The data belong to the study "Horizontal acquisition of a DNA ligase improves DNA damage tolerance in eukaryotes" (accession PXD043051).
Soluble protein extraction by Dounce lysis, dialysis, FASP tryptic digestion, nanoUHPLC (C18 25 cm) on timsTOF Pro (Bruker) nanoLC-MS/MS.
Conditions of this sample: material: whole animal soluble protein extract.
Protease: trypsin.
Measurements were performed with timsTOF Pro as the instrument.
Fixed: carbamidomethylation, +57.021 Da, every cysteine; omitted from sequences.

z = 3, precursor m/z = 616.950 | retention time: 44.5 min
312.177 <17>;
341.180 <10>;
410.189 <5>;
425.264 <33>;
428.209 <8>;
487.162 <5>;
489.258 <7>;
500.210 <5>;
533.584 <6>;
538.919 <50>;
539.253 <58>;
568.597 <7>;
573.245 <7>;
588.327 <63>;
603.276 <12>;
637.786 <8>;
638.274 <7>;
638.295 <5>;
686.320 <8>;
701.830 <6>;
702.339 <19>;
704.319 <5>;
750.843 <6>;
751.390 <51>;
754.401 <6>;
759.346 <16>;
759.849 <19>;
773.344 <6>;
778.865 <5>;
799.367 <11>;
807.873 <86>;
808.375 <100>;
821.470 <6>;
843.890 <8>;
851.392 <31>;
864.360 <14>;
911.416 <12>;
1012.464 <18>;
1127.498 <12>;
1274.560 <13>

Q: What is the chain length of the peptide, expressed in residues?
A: It contains 14 residues.

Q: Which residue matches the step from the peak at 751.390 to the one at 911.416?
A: The gap comes to 160.026. The residue that fits is cysteine (C) with carbamidomethylation, residue mass 160.031.

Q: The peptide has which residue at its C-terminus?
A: Arginine (R)

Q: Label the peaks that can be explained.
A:
  312.18 y2
  425.26 y3
  588.33 y4
  751.39 y5
  911.42 y6
  1012.46 y7
  1127.50 y8
  1274.56 y9
  637.79 y9 2+
  701.83 y10 2+
  759.35 y11 2+
  807.87 y12 2+
  538.92 y12 3+
  851.39 y13 2+
  750.84 y11-NH3 2+
  799.37 y12-NH3 2+
  410.19 b7-H2O 2+
  341.18 int(PDK)
  487.16 int(CYY)
  603.28 int(PDKFD)
  539.25 y12 3+ iso1
  759.85 y11 2+ iso1
  808.38 y12 2+ iso1

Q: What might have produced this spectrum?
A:
  FSPDKFDTCYYIHR (confident)